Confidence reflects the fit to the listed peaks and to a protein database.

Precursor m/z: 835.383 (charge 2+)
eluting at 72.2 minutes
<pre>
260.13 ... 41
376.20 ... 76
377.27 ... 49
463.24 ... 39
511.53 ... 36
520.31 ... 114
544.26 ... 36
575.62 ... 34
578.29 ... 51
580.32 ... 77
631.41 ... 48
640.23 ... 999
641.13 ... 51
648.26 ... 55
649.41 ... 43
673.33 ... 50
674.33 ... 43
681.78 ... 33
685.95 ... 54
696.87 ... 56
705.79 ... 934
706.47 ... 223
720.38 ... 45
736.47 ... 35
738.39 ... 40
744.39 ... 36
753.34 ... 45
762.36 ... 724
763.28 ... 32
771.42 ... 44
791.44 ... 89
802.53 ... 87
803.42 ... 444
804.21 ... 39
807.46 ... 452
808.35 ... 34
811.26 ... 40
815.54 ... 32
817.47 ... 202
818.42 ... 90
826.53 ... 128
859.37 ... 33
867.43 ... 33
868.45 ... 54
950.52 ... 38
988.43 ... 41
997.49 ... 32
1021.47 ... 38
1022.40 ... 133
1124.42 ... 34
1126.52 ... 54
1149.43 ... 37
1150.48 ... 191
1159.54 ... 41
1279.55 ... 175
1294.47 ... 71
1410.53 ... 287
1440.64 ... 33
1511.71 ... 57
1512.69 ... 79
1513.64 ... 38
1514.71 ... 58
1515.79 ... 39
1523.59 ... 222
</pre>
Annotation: [(260.13, "y2 +LQ"), (520.31, "y4 +EM"), (648.26, "y5 +Q"), (811.26, "y6 +Y"), (744.39, "b4"), (859.37, "b5 +D"), (1022.40, "b6 +Y"), (1150.48, "b7 +Q"), (1279.55, "b8 +E"), (1410.53, "b9 +M"), (1523.59, "b10 +L"), (1294.47, "y10-H2O"), (826.53, "precursor-H2O 2+")]
Putative IDs:
  [TMT6plex]-QEQEDYQEMLQ, high
Calculated mass: 1668.7504 Da | Explained intensity: 20% | Cleavages seen: 7 of 10 | From protein: Regulator of nonsense transcripts 2 (UPF2, Q9HAU5) | Precursor neutral mass: 1668.751 Da

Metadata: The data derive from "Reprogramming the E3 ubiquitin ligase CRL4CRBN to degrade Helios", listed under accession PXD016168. In terms of species, the sample is from Homo sapiens. Recorded for this sample: run type: fraction series; strain: Jurkat; material: cells; health: T-cell acute lymphoblastic leukemia cell line; time: 4 hours; tmt channels: vehicle (DMSO) x3, ALV1 1 µM, ALV2 1 µM; fraction: 1. The digestion used trypsin. The mass spectrometer used was Orbitrap Fusion Lumos, with CID as the fragmentation method. The fragment scans are low resolution (about ±0.5 m/z).